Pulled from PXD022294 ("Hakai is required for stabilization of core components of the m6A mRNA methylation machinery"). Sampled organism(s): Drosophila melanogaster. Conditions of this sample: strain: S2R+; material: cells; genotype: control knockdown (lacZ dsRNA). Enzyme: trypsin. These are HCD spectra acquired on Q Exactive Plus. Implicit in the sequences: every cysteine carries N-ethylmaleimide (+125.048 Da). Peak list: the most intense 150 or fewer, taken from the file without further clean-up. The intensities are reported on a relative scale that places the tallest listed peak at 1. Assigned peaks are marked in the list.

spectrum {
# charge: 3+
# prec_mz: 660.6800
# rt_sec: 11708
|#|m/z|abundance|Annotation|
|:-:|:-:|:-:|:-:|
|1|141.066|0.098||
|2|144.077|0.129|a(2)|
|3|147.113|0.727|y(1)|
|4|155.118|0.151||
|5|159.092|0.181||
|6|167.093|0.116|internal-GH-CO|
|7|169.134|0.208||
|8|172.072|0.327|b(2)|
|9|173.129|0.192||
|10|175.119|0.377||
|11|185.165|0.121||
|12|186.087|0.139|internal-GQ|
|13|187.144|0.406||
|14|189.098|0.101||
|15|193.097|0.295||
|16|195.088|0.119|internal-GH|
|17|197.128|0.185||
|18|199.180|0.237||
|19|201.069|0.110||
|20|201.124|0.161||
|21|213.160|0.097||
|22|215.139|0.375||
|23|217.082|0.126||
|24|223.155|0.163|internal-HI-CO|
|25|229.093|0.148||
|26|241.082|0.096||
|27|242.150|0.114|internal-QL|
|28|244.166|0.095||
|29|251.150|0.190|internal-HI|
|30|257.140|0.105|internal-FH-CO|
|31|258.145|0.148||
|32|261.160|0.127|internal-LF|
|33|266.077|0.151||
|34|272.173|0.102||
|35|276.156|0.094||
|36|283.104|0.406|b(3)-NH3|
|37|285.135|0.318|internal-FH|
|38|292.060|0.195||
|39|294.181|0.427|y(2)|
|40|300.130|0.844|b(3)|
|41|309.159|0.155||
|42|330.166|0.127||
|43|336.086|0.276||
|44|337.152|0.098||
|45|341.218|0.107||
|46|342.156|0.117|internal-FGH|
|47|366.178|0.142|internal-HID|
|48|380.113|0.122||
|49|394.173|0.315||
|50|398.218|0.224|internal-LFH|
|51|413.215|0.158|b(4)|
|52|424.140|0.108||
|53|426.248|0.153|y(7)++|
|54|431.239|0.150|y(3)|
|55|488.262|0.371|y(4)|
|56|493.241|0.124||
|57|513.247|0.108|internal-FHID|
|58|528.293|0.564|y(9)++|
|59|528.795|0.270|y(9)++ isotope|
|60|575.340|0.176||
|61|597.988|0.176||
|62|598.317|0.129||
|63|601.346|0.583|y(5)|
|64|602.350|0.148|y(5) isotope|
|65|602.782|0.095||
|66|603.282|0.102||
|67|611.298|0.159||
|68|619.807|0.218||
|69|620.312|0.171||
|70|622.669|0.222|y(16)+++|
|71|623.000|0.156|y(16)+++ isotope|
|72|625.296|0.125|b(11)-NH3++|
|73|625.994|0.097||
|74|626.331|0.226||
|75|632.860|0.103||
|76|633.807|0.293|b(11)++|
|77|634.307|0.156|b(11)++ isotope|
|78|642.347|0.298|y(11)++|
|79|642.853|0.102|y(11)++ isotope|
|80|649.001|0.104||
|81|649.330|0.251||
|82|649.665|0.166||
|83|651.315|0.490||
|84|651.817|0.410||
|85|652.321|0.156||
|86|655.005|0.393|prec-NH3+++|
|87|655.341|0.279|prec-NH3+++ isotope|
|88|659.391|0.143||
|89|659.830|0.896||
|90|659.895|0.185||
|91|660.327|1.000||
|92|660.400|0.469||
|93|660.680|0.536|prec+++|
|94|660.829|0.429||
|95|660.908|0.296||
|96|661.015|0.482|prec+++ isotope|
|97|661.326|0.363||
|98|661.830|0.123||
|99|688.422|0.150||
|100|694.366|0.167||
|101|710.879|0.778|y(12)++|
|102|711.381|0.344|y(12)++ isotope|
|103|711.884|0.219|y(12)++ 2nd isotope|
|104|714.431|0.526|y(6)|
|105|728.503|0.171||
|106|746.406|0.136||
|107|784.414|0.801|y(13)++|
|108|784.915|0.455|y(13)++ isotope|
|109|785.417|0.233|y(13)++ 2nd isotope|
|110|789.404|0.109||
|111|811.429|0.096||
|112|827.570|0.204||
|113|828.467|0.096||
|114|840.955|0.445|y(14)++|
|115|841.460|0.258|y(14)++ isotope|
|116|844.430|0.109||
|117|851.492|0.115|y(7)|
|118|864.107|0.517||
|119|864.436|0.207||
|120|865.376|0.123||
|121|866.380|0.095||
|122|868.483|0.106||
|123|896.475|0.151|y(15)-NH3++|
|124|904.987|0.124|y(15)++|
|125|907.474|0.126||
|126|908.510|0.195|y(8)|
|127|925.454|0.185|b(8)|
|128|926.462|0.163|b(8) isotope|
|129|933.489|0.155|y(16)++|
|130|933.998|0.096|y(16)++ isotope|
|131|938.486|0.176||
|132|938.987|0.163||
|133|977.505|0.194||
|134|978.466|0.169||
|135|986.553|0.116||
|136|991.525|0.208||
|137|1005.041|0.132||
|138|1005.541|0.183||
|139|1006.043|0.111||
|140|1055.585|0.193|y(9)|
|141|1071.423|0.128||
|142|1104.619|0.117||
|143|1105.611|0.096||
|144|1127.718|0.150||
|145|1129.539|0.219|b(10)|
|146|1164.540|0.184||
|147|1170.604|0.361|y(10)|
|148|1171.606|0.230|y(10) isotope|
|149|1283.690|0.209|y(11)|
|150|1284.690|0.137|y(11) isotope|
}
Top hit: NGQLFHIDFGHILGHFK (0.99)
Elemental formula: C94H134N26O22
Theoretical neutral mass: 1979.0166 Da
Mass error: +0.8 ppm
Bond coverage: 16 of 16
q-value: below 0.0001
Protein: phosphatidylinositol 3-kinase (Pi3K92E, H1ZY88)